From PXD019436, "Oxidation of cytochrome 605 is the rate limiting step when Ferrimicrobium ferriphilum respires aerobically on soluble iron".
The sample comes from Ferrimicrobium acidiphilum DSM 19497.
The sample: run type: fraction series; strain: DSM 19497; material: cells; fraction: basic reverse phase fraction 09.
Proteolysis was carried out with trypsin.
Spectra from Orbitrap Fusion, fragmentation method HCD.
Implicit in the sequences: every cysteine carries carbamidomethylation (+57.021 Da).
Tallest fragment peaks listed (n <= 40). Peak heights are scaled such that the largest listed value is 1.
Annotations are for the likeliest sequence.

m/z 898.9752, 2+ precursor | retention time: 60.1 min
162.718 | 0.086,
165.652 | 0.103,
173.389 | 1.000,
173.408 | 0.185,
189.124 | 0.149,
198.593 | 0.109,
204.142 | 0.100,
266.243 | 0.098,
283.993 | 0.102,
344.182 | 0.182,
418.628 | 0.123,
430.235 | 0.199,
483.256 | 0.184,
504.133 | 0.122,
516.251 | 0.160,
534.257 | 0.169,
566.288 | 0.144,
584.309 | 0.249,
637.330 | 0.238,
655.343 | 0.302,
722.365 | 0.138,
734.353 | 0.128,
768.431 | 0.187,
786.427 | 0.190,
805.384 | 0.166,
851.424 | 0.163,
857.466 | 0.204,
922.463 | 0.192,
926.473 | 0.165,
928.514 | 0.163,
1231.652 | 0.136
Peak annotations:
y2 189.12
y5 566.29
y7 722.37
b5 430.24
b9 786.43
b10 857.47
b11 928.51
b14 1231.65
y8-H2O 851.42
y9-H2O 922.46
b6-H2O 483.26
b7-H2O 584.31
b8-H2O 655.34
b9-H2O 768.43
Likeliest peptide: SLSAAATAIAAFVGFTEVA
Posterior probability: 0.90
Elemental formula: C82H129N19O26; Backbone bonds with an ion: 7 of 18; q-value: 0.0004; Source protein: Phage tail sheath protein (FEAC_28460, A0A0D8FR14); Position in protein: 20-38; Organism: Ferrimicrobium acidiphilum; Observed mass: 1795.936 Da; Peptide ends: one end was not made by the enzyme; Residues the ladder does not order: S1-A5, A6-I9, V13-G14, F15-E17, V18-A19